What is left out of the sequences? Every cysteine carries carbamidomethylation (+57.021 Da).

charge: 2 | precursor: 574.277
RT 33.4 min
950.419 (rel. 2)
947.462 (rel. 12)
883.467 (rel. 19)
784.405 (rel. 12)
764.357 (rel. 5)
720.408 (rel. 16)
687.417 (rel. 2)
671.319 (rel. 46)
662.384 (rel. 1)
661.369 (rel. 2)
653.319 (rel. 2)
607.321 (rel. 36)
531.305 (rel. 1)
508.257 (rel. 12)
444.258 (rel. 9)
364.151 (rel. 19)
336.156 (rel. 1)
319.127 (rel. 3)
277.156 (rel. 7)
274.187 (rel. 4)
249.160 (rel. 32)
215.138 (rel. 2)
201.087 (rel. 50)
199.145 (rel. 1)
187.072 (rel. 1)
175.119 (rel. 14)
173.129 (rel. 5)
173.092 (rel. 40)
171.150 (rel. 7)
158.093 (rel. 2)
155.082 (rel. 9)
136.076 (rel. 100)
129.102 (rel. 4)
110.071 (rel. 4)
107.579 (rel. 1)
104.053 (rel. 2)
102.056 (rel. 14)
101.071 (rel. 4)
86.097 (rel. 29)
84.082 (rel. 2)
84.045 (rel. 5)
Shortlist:
- AEYIYSM(+15.99)VR - 99%
Modifications: oxidation on M7; Theoretical neutral mass: 1146.5379 Da; Matched intensity: 89%; Bond coverage: 6 of 8; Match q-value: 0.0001; Stretches of unproven order: A1-E2, S6-M7
Identified fragments: {"136.076": "imm. Y", "201.087": "b(2)", "671.319": "y(5)", "173.092": "a(2)", "607.321": "y(5)-CH4SO", "249.160": "int(YI-CO)", "86.097": "imm. L/I", "364.151": "b(3)", "883.467": "y(7)-CH4SO", "720.408": "y(6)-CH4SO", "175.119": "y(1)", "102.056": "imm. E", "508.257": "y(4)", "784.405": "y(6)", "947.462": "y(7)", "444.258": "y(4)-CH4SO", "277.156": "int(YI)", "84.045": "imm. E-H2O", "274.187": "y(2)", "104.053": "imm. M", "158.093": "y(1)-NH3", "336.156": "a(3)"}

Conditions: The sample was sourced from Microbacterium sp. Recorded for this sample: strain: HG3. Proteins were proteolysed with trypsin. Spectra from Q Exactive HF.